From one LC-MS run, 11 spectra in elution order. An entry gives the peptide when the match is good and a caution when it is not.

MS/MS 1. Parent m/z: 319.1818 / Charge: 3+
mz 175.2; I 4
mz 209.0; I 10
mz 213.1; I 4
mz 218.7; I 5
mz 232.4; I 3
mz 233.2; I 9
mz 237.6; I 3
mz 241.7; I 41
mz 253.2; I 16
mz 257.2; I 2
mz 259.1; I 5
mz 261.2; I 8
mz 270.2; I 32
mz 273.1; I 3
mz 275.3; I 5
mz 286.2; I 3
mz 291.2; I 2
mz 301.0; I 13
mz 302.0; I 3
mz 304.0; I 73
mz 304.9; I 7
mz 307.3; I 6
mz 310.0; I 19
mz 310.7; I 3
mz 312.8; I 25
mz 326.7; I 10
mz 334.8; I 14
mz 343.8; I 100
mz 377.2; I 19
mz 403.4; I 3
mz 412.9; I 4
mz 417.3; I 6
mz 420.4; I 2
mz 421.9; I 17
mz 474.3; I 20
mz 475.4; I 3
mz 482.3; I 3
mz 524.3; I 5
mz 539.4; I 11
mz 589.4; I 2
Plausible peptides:
- LRPN[+0.9840]GLER, confident, 99%
Elemental formula: C40H70N14O13
Precursor mass error: -1.2 ppm
Explained intensity: 53%
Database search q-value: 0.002
Neutral mass: 954.524 Da
Ion assignments:
mz 175.2; I 4; assignment y1
mz 209.0; I 10; assignment n/a
mz 213.1; I 4; assignment n/a
mz 218.7; I 5; assignment n/a
mz 232.4; I 3; assignment n/a
mz 233.2; I 9; assignment n/a
mz 237.6; I 3; assignment n/a
mz 241.7; I 41; assignment b4++
mz 253.2; I 16; assignment b2-NH3
mz 257.2; I 2; assignment n/a
mz 259.1; I 5; assignment n/a
mz 261.2; I 8; assignment n/a
mz 270.2; I 32; assignment b2 or b5++
mz 273.1; I 3; assignment n/a
mz 275.3; I 5; assignment n/a
mz 286.2; I 3; assignment n/a
mz 291.2; I 2; assignment n/a
mz 301.0; I 13; assignment n/a
mz 302.0; I 3; assignment n/a
mz 304.0; I 73; assignment n/a
mz 304.9; I 7; assignment n/a
mz 307.3; I 6; assignment n/a
mz 310.0; I 19; assignment n/a
mz 310.7; I 3; assignment n/a
mz 312.8; I 25; assignment n/a
mz 326.7; I 10; assignment b6++
mz 334.8; I 14; assignment y6-H2O++
mz 343.8; I 100; assignment y6++
mz 377.2; I 19; assignment n/a
mz 403.4; I 3; assignment n/a
mz 412.9; I 4; assignment n/a
mz 417.3; I 6; assignment y3
mz 420.4; I 2; assignment n/a
mz 421.9; I 17; assignment y7++
mz 474.3; I 20; assignment y4
mz 475.4; I 3; assignment y4 iso1
mz 482.3; I 3; assignment b4
mz 524.3; I 5; assignment n/a
mz 539.4; I 11; assignment b5
mz 589.4; I 2; assignment y5

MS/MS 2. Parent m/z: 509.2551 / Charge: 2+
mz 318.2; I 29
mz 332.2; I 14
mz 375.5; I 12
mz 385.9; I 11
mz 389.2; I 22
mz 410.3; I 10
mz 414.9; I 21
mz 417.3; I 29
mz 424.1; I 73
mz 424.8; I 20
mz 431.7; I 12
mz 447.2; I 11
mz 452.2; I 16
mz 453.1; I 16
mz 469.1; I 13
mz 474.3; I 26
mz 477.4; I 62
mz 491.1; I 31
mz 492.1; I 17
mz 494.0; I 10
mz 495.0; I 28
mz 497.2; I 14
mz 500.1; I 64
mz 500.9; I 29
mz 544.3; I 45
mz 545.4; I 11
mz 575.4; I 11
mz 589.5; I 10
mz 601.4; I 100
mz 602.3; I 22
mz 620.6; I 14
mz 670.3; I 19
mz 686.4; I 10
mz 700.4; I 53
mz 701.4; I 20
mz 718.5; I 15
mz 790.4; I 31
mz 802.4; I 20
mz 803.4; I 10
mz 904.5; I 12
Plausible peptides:
- IGM[+15.9949]VGPN[+0.9840]GAGK, confident, 99%
Elemental formula: C42H72N12O15S
Precursor mass error: -0.4 ppm
Explained intensity: 54%
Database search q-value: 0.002
Neutral mass: 1016.496 Da
Ion assignments:
mz 318.2; I 29; assignment b3
mz 332.2; I 14; assignment y4
mz 375.5; I 12; assignment n/a
mz 385.9; I 11; assignment n/a
mz 389.2; I 22; assignment a4
mz 410.3; I 10; assignment n/a
mz 414.9; I 21; assignment n/a
mz 417.3; I 29; assignment b4
mz 424.1; I 73; assignment y9++
mz 424.8; I 20; assignment n/a
mz 431.7; I 12; assignment n/a
mz 447.2; I 11; assignment y5
mz 452.2; I 16; assignment n/a
mz 453.1; I 16; assignment n/a
mz 469.1; I 13; assignment n/a
mz 474.3; I 26; assignment b5
mz 477.4; I 62; assignment n/a
mz 491.1; I 31; assignment n/a
mz 492.1; I 17; assignment n/a
mz 494.0; I 10; assignment n/a
mz 495.0; I 28; assignment n/a
mz 497.2; I 14; assignment n/a
mz 500.1; I 64; assignment precursor-H2O++
mz 500.9; I 29; assignment n/a
mz 544.3; I 45; assignment y6
mz 545.4; I 11; assignment y6 iso1
mz 575.4; I 11; assignment n/a
mz 589.5; I 10; assignment n/a
mz 601.4; I 100; assignment y7
mz 602.3; I 22; assignment y7 iso1
mz 620.6; I 14; assignment n/a
mz 670.3; I 19; assignment n/a
mz 686.4; I 10; assignment b7
mz 700.4; I 53; assignment y8
mz 701.4; I 20; assignment y8 iso1
mz 718.5; I 15; assignment n/a
mz 790.4; I 31; assignment n/a
mz 802.4; I 20; assignment n/a
mz 803.4; I 10; assignment n/a
mz 904.5; I 12; assignment y10

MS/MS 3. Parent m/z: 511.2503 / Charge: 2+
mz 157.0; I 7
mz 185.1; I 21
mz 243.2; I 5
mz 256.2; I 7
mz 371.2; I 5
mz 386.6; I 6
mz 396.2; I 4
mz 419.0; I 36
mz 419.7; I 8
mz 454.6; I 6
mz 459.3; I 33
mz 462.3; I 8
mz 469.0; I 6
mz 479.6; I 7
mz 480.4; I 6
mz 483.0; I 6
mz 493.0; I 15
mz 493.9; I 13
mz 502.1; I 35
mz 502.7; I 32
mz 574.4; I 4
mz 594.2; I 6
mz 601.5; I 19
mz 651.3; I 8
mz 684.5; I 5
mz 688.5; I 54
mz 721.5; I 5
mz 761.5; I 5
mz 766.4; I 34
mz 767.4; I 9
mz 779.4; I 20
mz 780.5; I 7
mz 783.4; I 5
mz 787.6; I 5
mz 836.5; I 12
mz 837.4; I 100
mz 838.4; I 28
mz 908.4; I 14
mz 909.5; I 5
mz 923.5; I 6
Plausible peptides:
- IAAN[+0.9840]GDFANK, confident, 99%
Elemental formula: C44H68N12O16
Precursor mass error: -1.5 ppm
Explained intensity: 53%
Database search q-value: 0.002
Neutral mass: 1020.486 Da
Ion assignments:
mz 157.0; I 7; assignment a2
mz 185.1; I 21; assignment b2
mz 243.2; I 5; assignment y2-H2O
mz 256.2; I 7; assignment b3
mz 371.2; I 5; assignment b4
mz 386.6; I 6; assignment n/a
mz 396.2; I 4; assignment n/a
mz 419.0; I 36; assignment y8++
mz 419.7; I 8; assignment n/a
mz 454.6; I 6; assignment n/a
mz 459.3; I 33; assignment n/a
mz 462.3; I 8; assignment y4-NH3
mz 469.0; I 6; assignment n/a
mz 479.6; I 7; assignment n/a
mz 480.4; I 6; assignment n/a
mz 483.0; I 6; assignment n/a
mz 493.0; I 15; assignment n/a
mz 493.9; I 13; assignment n/a
mz 502.1; I 35; assignment precursor-H2O++
mz 502.7; I 32; assignment n/a
mz 574.4; I 4; assignment n/a
mz 594.2; I 6; assignment n/a
mz 601.5; I 19; assignment n/a
mz 651.3; I 8; assignment y6
mz 684.5; I 5; assignment n/a
mz 688.5; I 54; assignment n/a
mz 721.5; I 5; assignment n/a
mz 761.5; I 5; assignment b8
mz 766.4; I 34; assignment y7
mz 767.4; I 9; assignment y7 iso1
mz 779.4; I 20; assignment n/a
mz 780.5; I 7; assignment n/a
mz 783.4; I 5; assignment n/a
mz 787.6; I 5; assignment n/a
mz 836.5; I 12; assignment n/a
mz 837.4; I 100; assignment y8
mz 838.4; I 28; assignment y8 iso1
mz 908.4; I 14; assignment y9
mz 909.5; I 5; assignment y9 iso1
mz 923.5; I 6; assignment n/a

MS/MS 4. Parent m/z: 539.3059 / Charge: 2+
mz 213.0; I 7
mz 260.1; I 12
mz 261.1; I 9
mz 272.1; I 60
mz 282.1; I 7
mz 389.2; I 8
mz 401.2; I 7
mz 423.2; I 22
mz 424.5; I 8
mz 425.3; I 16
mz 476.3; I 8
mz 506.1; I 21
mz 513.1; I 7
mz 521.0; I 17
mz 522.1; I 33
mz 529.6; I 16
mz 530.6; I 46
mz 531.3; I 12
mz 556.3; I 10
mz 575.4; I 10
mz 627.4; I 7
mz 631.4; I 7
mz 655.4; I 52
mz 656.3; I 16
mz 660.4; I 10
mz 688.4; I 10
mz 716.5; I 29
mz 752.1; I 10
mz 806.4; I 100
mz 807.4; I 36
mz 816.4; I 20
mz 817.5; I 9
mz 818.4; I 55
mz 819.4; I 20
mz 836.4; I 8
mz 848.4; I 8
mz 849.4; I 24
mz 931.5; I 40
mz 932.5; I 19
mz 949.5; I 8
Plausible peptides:
- RN[+0.9840]GNLVYLK, probable, 95%
Elemental formula: C48H80N14O14
Precursor mass error: -0.6 ppm
Explained intensity: 62%
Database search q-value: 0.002
Neutral mass: 1076.597 Da
Ion assignments:
mz 213.0; I 7; assignment n/a
mz 260.1; I 12; assignment y2
mz 261.1; I 9; assignment n/a
mz 272.1; I 60; assignment b2
mz 282.1; I 7; assignment n/a
mz 389.2; I 8; assignment n/a
mz 401.2; I 7; assignment n/a
mz 423.2; I 22; assignment y3
mz 424.5; I 8; assignment n/a
mz 425.3; I 16; assignment b4-H2O
mz 476.3; I 8; assignment n/a
mz 506.1; I 21; assignment n/a
mz 513.1; I 7; assignment n/a
mz 521.0; I 17; assignment n/a
mz 522.1; I 33; assignment n/a
mz 529.6; I 16; assignment n/a
mz 530.6; I 46; assignment precursor-H2O++
mz 531.3; I 12; assignment n/a
mz 556.3; I 10; assignment b5
mz 575.4; I 10; assignment n/a
mz 627.4; I 7; assignment a6
mz 631.4; I 7; assignment n/a
mz 655.4; I 52; assignment b6
mz 656.3; I 16; assignment b6 iso1
mz 660.4; I 10; assignment n/a
mz 688.4; I 10; assignment n/a
mz 716.5; I 29; assignment n/a
mz 752.1; I 10; assignment n/a
mz 806.4; I 100; assignment y7
mz 807.4; I 36; assignment y7 iso1
mz 816.4; I 20; assignment n/a
mz 817.5; I 9; assignment n/a
mz 818.4; I 55; assignment b7
mz 819.4; I 20; assignment b7 iso1
mz 836.4; I 8; assignment n/a
mz 848.4; I 8; assignment n/a
mz 849.4; I 24; assignment n/a
mz 931.5; I 40; assignment b8
mz 932.5; I 19; assignment b8 iso1
mz 949.5; I 8; assignment n/a

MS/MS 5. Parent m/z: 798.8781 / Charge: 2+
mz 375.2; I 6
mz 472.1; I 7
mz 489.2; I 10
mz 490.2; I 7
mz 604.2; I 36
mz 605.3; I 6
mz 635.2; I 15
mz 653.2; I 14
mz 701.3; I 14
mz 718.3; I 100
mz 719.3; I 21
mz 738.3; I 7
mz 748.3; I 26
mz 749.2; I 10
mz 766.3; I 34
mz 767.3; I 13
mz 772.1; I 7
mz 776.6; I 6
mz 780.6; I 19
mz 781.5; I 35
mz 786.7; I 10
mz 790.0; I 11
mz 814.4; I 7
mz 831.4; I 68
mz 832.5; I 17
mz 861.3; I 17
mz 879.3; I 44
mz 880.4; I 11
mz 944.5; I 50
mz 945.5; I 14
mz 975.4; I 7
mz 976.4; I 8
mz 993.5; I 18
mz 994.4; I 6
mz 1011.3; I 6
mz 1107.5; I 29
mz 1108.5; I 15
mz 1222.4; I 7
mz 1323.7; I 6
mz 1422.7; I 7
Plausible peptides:
- SGESEYLINN[+0.9840]NTVR, probable, 95%
Elemental formula: C66H105N19O27
Precursor mass error: -0.7 ppm
Explained intensity: 86%
Neutral mass: 1595.742 Da
Ion assignments:
mz 375.2; I 6; assignment y3
mz 472.1; I 7; assignment b5-H2O
mz 489.2; I 10; assignment y4
mz 490.2; I 7; assignment b5
mz 604.2; I 36; assignment y5
mz 605.3; I 6; assignment y5 iso1
mz 635.2; I 15; assignment b6-H2O
mz 653.2; I 14; assignment b6
mz 701.3; I 14; assignment y6-NH3
mz 718.3; I 100; assignment y6
mz 719.3; I 21; assignment y6 iso1
mz 738.3; I 7; assignment a7
mz 748.3; I 26; assignment b7-H2O
mz 749.2; I 10; assignment b7-H2O iso1
mz 766.3; I 34; assignment b7
mz 767.3; I 13; assignment b7 iso1
mz 772.1; I 7; assignment n/a
mz 776.6; I 6; assignment n/a
mz 780.6; I 19; assignment n/a
mz 781.5; I 35; assignment n/a
mz 786.7; I 10; assignment n/a
mz 790.0; I 11; assignment precursor-H2O++
mz 814.4; I 7; assignment y7-NH3
mz 831.4; I 68; assignment y7
mz 832.5; I 17; assignment y7 iso1
mz 861.3; I 17; assignment b8-H2O
mz 879.3; I 44; assignment b8
mz 880.4; I 11; assignment b8 iso1
mz 944.5; I 50; assignment y8
mz 945.5; I 14; assignment y8 iso1
mz 975.4; I 7; assignment b9-H2O
mz 976.4; I 8; assignment b9-NH3
mz 993.5; I 18; assignment b9
mz 994.4; I 6; assignment b9 iso1
mz 1011.3; I 6; assignment n/a
mz 1107.5; I 29; assignment y9
mz 1108.5; I 15; assignment n/a
mz 1222.4; I 7; assignment b11
mz 1323.7; I 6; assignment n/a
mz 1422.7; I 7; assignment b13

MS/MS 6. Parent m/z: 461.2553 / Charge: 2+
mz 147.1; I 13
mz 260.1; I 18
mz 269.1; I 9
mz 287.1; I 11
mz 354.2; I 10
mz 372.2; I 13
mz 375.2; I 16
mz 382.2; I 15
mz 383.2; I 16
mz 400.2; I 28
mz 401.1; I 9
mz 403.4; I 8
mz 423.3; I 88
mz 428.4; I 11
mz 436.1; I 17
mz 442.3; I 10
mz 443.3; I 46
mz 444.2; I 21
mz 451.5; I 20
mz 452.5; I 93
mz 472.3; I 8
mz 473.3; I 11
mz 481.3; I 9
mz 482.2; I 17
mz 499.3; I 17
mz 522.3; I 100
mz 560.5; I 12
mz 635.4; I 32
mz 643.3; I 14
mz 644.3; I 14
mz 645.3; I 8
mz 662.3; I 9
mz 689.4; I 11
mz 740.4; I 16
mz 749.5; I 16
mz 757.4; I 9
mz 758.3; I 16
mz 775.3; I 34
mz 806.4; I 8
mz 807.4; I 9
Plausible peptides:
- N[+0.9840]GNLVYLK, probable, 95%
Elemental formula: C42H68N10O13
Precursor mass error: -0.7 ppm
Explained intensity: 69%
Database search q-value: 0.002
Neutral mass: 920.496 Da
Ion assignments:
mz 147.1; I 13; assignment y1
mz 260.1; I 18; assignment y2
mz 269.1; I 9; assignment b3-H2O
mz 287.1; I 11; assignment b3
mz 354.2; I 10; assignment n/a
mz 372.2; I 13; assignment a4
mz 375.2; I 16; assignment n/a
mz 382.2; I 15; assignment b4-H2O
mz 383.2; I 16; assignment b4-NH3
mz 400.2; I 28; assignment b4
mz 401.1; I 9; assignment b4 iso1
mz 403.4; I 8; assignment n/a
mz 423.3; I 88; assignment y3
mz 428.4; I 11; assignment n/a
mz 436.1; I 17; assignment n/a
mz 442.3; I 10; assignment n/a
mz 443.3; I 46; assignment n/a
mz 444.2; I 21; assignment n/a
mz 451.5; I 20; assignment n/a
mz 452.5; I 93; assignment precursor-H2O++
mz 472.3; I 8; assignment n/a
mz 473.3; I 11; assignment n/a
mz 481.3; I 9; assignment b5-H2O
mz 482.2; I 17; assignment b5-NH3
mz 499.3; I 17; assignment b5
mz 522.3; I 100; assignment y4
mz 560.5; I 12; assignment n/a
mz 635.4; I 32; assignment y5
mz 643.3; I 14; assignment n/a
mz 644.3; I 14; assignment n/a
mz 645.3; I 8; assignment n/a
mz 662.3; I 9; assignment b6
mz 689.4; I 11; assignment n/a
mz 740.4; I 16; assignment n/a
mz 749.5; I 16; assignment y6
mz 757.4; I 9; assignment b7-H2O
mz 758.3; I 16; assignment b7-NH3
mz 775.3; I 34; assignment b7
mz 806.4; I 8; assignment y7
mz 807.4; I 9; assignment n/a

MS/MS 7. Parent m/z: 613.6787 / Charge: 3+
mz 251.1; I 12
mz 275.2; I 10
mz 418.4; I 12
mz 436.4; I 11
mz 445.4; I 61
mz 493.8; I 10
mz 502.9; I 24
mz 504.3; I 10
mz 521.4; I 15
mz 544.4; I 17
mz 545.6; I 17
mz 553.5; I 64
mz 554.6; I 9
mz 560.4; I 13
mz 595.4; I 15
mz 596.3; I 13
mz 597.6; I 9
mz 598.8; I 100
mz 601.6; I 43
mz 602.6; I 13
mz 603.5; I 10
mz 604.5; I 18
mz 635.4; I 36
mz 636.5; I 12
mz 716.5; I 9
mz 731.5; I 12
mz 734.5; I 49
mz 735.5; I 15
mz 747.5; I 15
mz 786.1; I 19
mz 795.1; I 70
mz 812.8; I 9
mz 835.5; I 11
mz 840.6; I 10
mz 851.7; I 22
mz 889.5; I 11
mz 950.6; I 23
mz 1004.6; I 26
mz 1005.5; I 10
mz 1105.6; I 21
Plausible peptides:
- HLAISLVTN[+0.9840]GTLLDDKK, confident, 99%
Elemental formula: C81H139N21O27
Precursor mass error: -0.4 ppm
Explained intensity: 65%
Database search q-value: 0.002
Neutral mass: 1838.014 Da
Ion assignments:
mz 251.1; I 12; assignment b2
mz 275.2; I 10; assignment y2
mz 418.4; I 12; assignment b8++
mz 436.4; I 11; assignment y8-H2O++
mz 445.4; I 61; assignment y8++
mz 493.8; I 10; assignment y9-H2O++
mz 502.9; I 24; assignment y9++
mz 504.3; I 10; assignment b10++ or b5-H2O
mz 521.4; I 15; assignment n/a
mz 544.4; I 17; assignment y10-H2O++
mz 545.6; I 17; assignment n/a
mz 553.5; I 64; assignment y10++
mz 554.6; I 9; assignment n/a
mz 560.4; I 13; assignment n/a
mz 595.4; I 15; assignment n/a
mz 596.3; I 13; assignment n/a
mz 597.6; I 9; assignment n/a
mz 598.8; I 100; assignment n/a
mz 601.6; I 43; assignment n/a
mz 602.6; I 13; assignment n/a
mz 603.5; I 10; assignment n/a
mz 604.5; I 18; assignment n/a
mz 635.4; I 36; assignment b6
mz 636.5; I 12; assignment b6 iso1
mz 716.5; I 9; assignment b7-H2O or b14-H2O++
mz 731.5; I 12; assignment y6
mz 734.5; I 49; assignment b7
mz 735.5; I 15; assignment b7 iso1
mz 747.5; I 15; assignment n/a
mz 786.1; I 19; assignment y15-H2O++
mz 795.1; I 70; assignment y15++
mz 812.8; I 9; assignment n/a
mz 835.5; I 11; assignment b8
mz 840.6; I 10; assignment n/a
mz 851.7; I 22; assignment y16++
mz 889.5; I 11; assignment y8
mz 950.6; I 23; assignment b9
mz 1004.6; I 26; assignment y9
mz 1005.5; I 10; assignment y9 iso1
mz 1105.6; I 21; assignment y10

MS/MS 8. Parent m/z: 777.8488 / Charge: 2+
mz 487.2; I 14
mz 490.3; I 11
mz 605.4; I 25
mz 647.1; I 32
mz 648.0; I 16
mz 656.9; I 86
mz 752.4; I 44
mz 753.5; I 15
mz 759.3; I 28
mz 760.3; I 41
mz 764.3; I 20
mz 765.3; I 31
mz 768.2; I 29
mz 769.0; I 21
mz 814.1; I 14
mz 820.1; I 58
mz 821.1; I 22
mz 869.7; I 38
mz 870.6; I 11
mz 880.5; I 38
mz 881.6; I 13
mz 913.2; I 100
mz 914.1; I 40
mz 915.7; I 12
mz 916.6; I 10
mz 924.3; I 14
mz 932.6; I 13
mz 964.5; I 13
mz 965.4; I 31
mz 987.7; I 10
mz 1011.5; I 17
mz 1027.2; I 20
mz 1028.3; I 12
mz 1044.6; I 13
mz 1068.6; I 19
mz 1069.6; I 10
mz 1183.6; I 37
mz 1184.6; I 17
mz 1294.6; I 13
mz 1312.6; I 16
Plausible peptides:
- LEEN[+0.9840]GMQFDMLAR, confident, 98%
Elemental formula: C65H103N17O23S2
Precursor mass error: -1.5 ppm
Explained intensity: 39%
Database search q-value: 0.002
Neutral mass: 1553.683 Da
Ion assignments:
mz 487.2; I 14; assignment b4
mz 490.3; I 11; assignment y4
mz 605.4; I 25; assignment y5
mz 647.1; I 32; assignment n/a
mz 648.0; I 16; assignment n/a
mz 656.9; I 86; assignment y11++
mz 752.4; I 44; assignment y6
mz 753.5; I 15; assignment y6 iso1
mz 759.3; I 28; assignment n/a
mz 760.3; I 41; assignment n/a
mz 764.3; I 20; assignment n/a
mz 765.3; I 31; assignment n/a
mz 768.2; I 29; assignment n/a
mz 769.0; I 21; assignment precursor-H2O++
mz 814.1; I 14; assignment n/a
mz 820.1; I 58; assignment n/a
mz 821.1; I 22; assignment n/a
mz 869.7; I 38; assignment n/a
mz 870.6; I 11; assignment n/a
mz 880.5; I 38; assignment y7
mz 881.6; I 13; assignment y7 iso1
mz 913.2; I 100; assignment n/a
mz 914.1; I 40; assignment n/a
mz 915.7; I 12; assignment n/a
mz 916.6; I 10; assignment n/a
mz 924.3; I 14; assignment n/a
mz 932.6; I 13; assignment n/a
mz 964.5; I 13; assignment n/a
mz 965.4; I 31; assignment n/a
mz 987.7; I 10; assignment n/a
mz 1011.5; I 17; assignment y8
mz 1027.2; I 20; assignment n/a
mz 1028.3; I 12; assignment n/a
mz 1044.6; I 13; assignment n/a
mz 1068.6; I 19; assignment y9
mz 1069.6; I 10; assignment y9 iso1
mz 1183.6; I 37; assignment y10
mz 1184.6; I 17; assignment y10 iso1
mz 1294.6; I 13; assignment y11-H2O
mz 1312.6; I 16; assignment y11

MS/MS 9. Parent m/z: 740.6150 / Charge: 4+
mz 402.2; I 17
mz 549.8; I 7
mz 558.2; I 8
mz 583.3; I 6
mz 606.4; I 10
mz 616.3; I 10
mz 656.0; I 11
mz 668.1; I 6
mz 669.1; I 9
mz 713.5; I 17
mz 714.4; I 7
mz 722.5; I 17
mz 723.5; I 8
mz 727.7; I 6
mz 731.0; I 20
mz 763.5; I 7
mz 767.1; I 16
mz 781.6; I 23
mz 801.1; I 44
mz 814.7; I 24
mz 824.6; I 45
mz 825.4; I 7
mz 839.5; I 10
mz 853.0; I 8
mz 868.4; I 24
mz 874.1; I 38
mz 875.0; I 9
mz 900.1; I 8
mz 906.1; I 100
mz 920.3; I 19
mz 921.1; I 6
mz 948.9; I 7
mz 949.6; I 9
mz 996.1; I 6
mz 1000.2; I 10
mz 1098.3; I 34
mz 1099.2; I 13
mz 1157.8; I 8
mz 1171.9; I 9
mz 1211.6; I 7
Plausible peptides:
- IELSDPGKEEIVDYEKYGEFVDPGTK selected as M+2, confident, 99%
Elemental formula: C133H201N29O47
Explained intensity: 74%
Neutral mass: 2958.431 Da (M+2 peak)
Ion assignments:
mz 402.2; I 17; assignment y4
mz 549.8; I 7; assignment n/a
mz 558.2; I 8; assignment b5
mz 583.3; I 6; assignment y15+++
mz 606.4; I 10; assignment b11++
mz 616.3; I 10; assignment y6
mz 656.0; I 11; assignment b12++
mz 668.1; I 6; assignment n/a
mz 669.1; I 9; assignment n/a
mz 713.5; I 17; assignment b13++
mz 714.4; I 7; assignment n/a
mz 722.5; I 17; assignment n/a
mz 723.5; I 8; assignment n/a
mz 727.7; I 6; assignment n/a
mz 731.0; I 20; assignment n/a
mz 763.5; I 7; assignment y7
mz 767.1; I 16; assignment y13++
mz 781.6; I 23; assignment b20+++
mz 801.1; I 44; assignment y21+++
mz 814.7; I 24; assignment b21+++
mz 824.6; I 45; assignment y14++
mz 825.4; I 7; assignment n/a
mz 839.5; I 10; assignment n/a
mz 853.0; I 8; assignment b22+++
mz 868.4; I 24; assignment y23+++
mz 874.1; I 38; assignment y15++
mz 875.0; I 9; assignment n/a
mz 900.1; I 8; assignment n/a
mz 906.1; I 100; assignment y24+++
mz 920.3; I 19; assignment n/a
mz 921.1; I 6; assignment n/a
mz 948.9; I 7; assignment y25+++
mz 949.6; I 9; assignment y9
mz 996.1; I 6; assignment b17-H2O++
mz 1000.2; I 10; assignment n/a
mz 1098.3; I 34; assignment b19++
mz 1099.2; I 13; assignment n/a
mz 1157.8; I 8; assignment n/a
mz 1171.9; I 9; assignment b20++
mz 1211.6; I 7; assignment b11

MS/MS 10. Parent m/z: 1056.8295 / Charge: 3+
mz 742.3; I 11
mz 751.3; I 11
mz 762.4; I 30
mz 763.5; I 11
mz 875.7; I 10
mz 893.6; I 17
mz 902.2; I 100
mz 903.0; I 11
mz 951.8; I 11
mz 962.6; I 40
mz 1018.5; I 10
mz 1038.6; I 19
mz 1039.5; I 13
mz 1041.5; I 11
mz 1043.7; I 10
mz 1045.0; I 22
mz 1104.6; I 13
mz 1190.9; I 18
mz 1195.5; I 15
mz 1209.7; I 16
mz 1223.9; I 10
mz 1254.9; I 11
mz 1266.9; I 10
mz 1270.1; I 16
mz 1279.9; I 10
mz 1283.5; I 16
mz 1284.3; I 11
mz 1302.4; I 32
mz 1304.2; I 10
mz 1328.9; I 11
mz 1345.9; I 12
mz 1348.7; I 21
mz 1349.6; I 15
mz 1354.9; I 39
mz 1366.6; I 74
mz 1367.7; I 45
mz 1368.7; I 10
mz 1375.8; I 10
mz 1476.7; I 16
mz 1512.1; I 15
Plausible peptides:
- M[+15.9949]EDVIFN[+0.9840]GTENVPAQNMAEVSLTISNEAK, likely, 70%
- M[+15.9949]EDVIFNGTEN[+0.9840]VPAQNMAEVSLTISNEAK, unlikely, 15%
The doubt is over which residue is modified.
Neutral mass: 3167.467 Da
Ion assignments (first sequence):
mz 742.3; I 11; assignment n/a
mz 751.3; I 11; assignment b6
mz 762.4; I 30; assignment y7
mz 763.5; I 11; assignment y7 iso1
mz 875.7; I 10; assignment n/a
mz 893.6; I 17; assignment n/a
mz 902.2; I 100; assignment y17++
mz 903.0; I 11; assignment n/a
mz 951.8; I 11; assignment y18++
mz 962.6; I 40; assignment y9
mz 1018.5; I 10; assignment n/a
mz 1038.6; I 19; assignment n/a
mz 1039.5; I 13; assignment n/a
mz 1041.5; I 11; assignment n/a
mz 1043.7; I 10; assignment n/a
mz 1045.0; I 22; assignment n/a
mz 1104.6; I 13; assignment n/a
mz 1190.9; I 18; assignment n/a
mz 1195.5; I 15; assignment n/a
mz 1209.7; I 16; assignment y23++
mz 1223.9; I 10; assignment n/a
mz 1254.9; I 11; assignment b23++
mz 1266.9; I 10; assignment n/a
mz 1270.1; I 16; assignment n/a
mz 1279.9; I 10; assignment n/a
mz 1283.5; I 16; assignment y24++
mz 1284.3; I 11; assignment n/a
mz 1302.4; I 32; assignment b24-H2O++
mz 1304.2; I 10; assignment n/a
mz 1328.9; I 11; assignment n/a
mz 1345.9; I 12; assignment b25-H2O++
mz 1348.7; I 21; assignment b12-H2O
mz 1349.6; I 15; assignment n/a
mz 1354.9; I 39; assignment b25++
mz 1366.6; I 74; assignment b12
mz 1367.7; I 45; assignment b12 iso1
mz 1368.7; I 10; assignment n/a
mz 1375.8; I 10; assignment n/a
mz 1476.7; I 16; assignment n/a
mz 1512.1; I 15; assignment b28++

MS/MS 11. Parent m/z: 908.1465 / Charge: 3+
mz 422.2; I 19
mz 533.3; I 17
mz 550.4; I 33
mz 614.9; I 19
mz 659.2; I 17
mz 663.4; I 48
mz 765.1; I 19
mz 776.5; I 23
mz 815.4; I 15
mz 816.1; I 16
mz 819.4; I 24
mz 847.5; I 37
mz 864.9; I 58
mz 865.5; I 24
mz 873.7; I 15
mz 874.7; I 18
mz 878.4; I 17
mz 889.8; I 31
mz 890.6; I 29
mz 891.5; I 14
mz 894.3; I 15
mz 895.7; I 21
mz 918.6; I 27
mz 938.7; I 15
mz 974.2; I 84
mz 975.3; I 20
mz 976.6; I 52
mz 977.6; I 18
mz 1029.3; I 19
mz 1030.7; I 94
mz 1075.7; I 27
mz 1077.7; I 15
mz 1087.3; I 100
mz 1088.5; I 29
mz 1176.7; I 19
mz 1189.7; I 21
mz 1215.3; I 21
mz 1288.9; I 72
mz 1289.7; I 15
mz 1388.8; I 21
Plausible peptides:
- VN[+0.9840]AASEFVVGLTGAASATVEALIQQFK, probable, 85%
Elemental formula: C122H196N30O40
Precursor mass error: -1.8 ppm
Explained intensity: 72%
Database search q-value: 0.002
Neutral mass: 2721.418 Da
Ion assignments:
mz 422.2; I 19; assignment y3
mz 533.3; I 17; assignment y4-NH3
mz 550.4; I 33; assignment y4
mz 614.9; I 19; assignment b13-H2O++
mz 659.2; I 17; assignment n/a
mz 663.4; I 48; assignment y5
mz 765.1; I 19; assignment b17-H2O++
mz 776.5; I 23; assignment y6
mz 815.4; I 15; assignment b18-H2O++
mz 816.1; I 16; assignment n/a
mz 819.4; I 24; assignment b8
mz 847.5; I 37; assignment y7
mz 864.9; I 58; assignment n/a
mz 865.5; I 24; assignment n/a
mz 873.7; I 15; assignment n/a
mz 874.7; I 18; assignment y17++
mz 878.4; I 17; assignment n/a
mz 889.8; I 31; assignment n/a
mz 890.6; I 29; assignment n/a
mz 891.5; I 14; assignment n/a
mz 894.3; I 15; assignment y18-H2O++
mz 895.7; I 21; assignment n/a
mz 918.6; I 27; assignment b9
mz 938.7; I 15; assignment b20++
mz 974.2; I 84; assignment b21++
mz 975.3; I 20; assignment n/a
mz 976.6; I 52; assignment y8
mz 977.6; I 18; assignment y8 iso1
mz 1029.3; I 19; assignment n/a
mz 1030.7; I 94; assignment b22++
mz 1075.7; I 27; assignment y9 or y21++
mz 1077.7; I 15; assignment n/a
mz 1087.3; I 100; assignment b23++
mz 1088.5; I 29; assignment n/a
mz 1176.7; I 19; assignment y10
mz 1189.7; I 21; assignment b12
mz 1215.3; I 21; assignment b25++
mz 1288.9; I 72; assignment b26++
mz 1289.7; I 15; assignment n/a
mz 1388.8; I 21; assignment b15

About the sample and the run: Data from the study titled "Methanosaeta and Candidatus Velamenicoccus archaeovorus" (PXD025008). Sample conditions: run type: fraction series; organism: Methanosaeta and Candidatus Velamenicoccus archaeovorus (enrichment culture); material: cells; medium: methanogenic medium with limonene as carbon source; extract: 10 000 S pellet (10kS cells); fraction: gel slice 02. The proteins underwent trypsin digestion. Note that the data were acquired on LTQ Orbitrap Velos with CID fragmentation. MS2 resolution: low (0.5 m/z tolerance).